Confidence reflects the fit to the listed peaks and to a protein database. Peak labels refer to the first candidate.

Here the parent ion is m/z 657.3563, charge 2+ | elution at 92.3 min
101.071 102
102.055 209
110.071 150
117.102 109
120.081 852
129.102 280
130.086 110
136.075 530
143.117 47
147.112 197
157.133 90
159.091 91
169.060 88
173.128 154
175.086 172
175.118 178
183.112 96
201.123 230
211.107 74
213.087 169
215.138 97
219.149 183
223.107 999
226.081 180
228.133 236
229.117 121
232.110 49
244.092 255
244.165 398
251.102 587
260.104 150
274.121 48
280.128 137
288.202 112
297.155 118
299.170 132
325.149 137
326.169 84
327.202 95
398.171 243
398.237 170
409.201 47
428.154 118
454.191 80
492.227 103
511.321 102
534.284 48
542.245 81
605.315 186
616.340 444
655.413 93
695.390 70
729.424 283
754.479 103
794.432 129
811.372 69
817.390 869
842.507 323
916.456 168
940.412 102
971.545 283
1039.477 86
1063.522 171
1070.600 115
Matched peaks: y5 (616.340); y7 (842.507); y6 (729.424); y8 (971.545); b2 (244.092); a1 (102.055); b2-18 (226.081); y1 (175.118); b3-18 (325.149); y2 (288.202); imm(Q) (101.071); b4-18 (454.191)
First choice: ENVELLAQELR
Match probability: 0.99
Elemental formula: C56H96N16O20
Theoretical neutral mass: 1312.6987 Da
Error: -0.5 ppm
Matched intensity: 21%
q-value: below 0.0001
Precursor neutral mass: 1312.698 Da
Likely co-fragmented peptide: SYFVPDLSEEK (2+, m/z 657.32): y1 (147.112); b2 (251.102); b3 (398.171); y4 (492.227); y5 (605.315); y7 (817.390); y8 (916.456); y9 (1063.522)

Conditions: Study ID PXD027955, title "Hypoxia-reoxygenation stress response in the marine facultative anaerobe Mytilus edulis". Sample from Mytilus edulis. Experimental condition: material: digestive gland mitochondria; extract: phosphoprotein enrichment; treatment: normoxic control. Enzyme: trypsin. The instrument used was Q Exactive.